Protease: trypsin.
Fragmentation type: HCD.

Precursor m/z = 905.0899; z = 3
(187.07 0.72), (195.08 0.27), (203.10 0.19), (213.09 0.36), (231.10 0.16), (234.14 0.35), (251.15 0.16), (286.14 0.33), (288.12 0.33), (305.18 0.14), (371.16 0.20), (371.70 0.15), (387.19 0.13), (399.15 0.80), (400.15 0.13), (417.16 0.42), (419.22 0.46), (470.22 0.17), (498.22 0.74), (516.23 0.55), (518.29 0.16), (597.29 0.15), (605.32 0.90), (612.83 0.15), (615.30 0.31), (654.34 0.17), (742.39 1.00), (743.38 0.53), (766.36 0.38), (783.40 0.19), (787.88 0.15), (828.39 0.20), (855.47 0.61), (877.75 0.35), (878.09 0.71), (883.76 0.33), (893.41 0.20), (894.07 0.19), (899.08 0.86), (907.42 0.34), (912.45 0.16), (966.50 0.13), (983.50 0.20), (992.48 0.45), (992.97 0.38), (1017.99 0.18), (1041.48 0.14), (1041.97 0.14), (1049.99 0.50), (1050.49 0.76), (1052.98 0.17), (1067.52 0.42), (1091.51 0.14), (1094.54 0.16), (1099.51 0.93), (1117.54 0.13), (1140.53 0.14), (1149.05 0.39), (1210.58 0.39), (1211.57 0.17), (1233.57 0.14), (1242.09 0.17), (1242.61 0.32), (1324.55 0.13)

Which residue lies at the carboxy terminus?
Lysine, symbol K.

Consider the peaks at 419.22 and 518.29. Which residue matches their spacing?
Here the gap is 99.07, a match for valine (V) with its residue mass of 99.07.

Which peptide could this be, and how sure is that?
ETGEVVDC[Carbamidomethyl]HLSDM[Oxidation]LQQLHSVNASK [confident, 99%]

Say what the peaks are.
742.39,y7
1099.51,y19(2+)
605.32,y6
899.08,parent-H2O(3+)
399.15,b4-H2O
1050.49,y18(2+)+i
498.22,b5-H2O
187.07,int(GE)
855.47,y8
516.23,b5
1049.99,y18(2+)
419.22,y4
992.48,y17(2+)
417.16,b4
1067.52,y19-CH4SO(2+)
1149.05,y20(2+)
213.09,b2-H2O
234.14,y2
288.12,b3
286.14,int(GEV)
883.76,parent-CH4SO(3+)
615.30,b6
828.39,y22(3+)
203.10,a2
1017.99,y18-CH4SO(2+)
1242.09,y22(2+)
912.45,y16(2+)
518.29,y5
1094.54,y10-NH3
251.15,int(HL)
231.10,b2
371.70,y7(2+)
597.29,b6-H2O
612.83,y11(2+)
1233.57,y22-NH3(2+)
305.18,y3
1140.53,y20-NH3(2+)
1041.48,y18-NH3(2+)
966.50,y9-NH3
387.19,int(TGEV)
1324.55,b12-H2O